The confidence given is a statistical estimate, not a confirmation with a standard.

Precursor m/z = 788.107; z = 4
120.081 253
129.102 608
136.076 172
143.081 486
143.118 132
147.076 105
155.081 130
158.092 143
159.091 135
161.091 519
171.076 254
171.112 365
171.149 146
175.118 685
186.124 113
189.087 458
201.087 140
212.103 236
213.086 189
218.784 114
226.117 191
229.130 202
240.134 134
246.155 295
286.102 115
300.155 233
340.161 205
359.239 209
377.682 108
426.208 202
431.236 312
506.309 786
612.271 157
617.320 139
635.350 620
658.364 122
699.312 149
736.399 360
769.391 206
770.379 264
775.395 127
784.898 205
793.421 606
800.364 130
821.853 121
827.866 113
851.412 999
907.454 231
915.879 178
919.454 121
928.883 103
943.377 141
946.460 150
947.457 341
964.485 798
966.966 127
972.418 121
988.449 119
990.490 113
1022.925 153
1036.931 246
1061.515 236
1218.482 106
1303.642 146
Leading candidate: STDDGSRQQQDQDRPDNELGNGTEFLAR
Match confidence: 90%
Modifications: none
Formula: C125H197N43O53
Intensity explained: 54%
Backbone bonds with an ion: 13 of 27
Stretches of unproven order: S1-T2, D3-D11, Q12-N17
Fragment ions:
* 120.081 = F immonium
* 143.118 = internal-LG-CO
* 158.092 = y1-NH3
* 161.091 = a2
* 171.076 = b2-H2O
* 171.112 = internal-LG
* 175.118 = y1
* 189.087 = b2
* 213.086 = internal-PD
* 229.130 = y2-NH3
* 246.155 = y2
* 286.102 = b3-H2O
* 300.155 = internal-ELG
* 359.239 = y3
* 506.309 = y4
* 635.350 = y5
* 736.399 = y6
* 775.395 = y7-H2O
* 793.421 = y7
* 907.454 = y8
* 946.460 = y9-H2O
* 947.457 = y9-NH3
* 964.485 = y9
* 972.418 = b17(2+)
* 1036.931 = b18(2+)
* 1218.482 = b11
* 1303.642 = y12-NH3

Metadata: Sample conditions: material: conidial surface peptides (trypsin shaving); medium: potato dextrose agar. Digestion was done with trypsin. Note that the instrument was Q Exactive HF.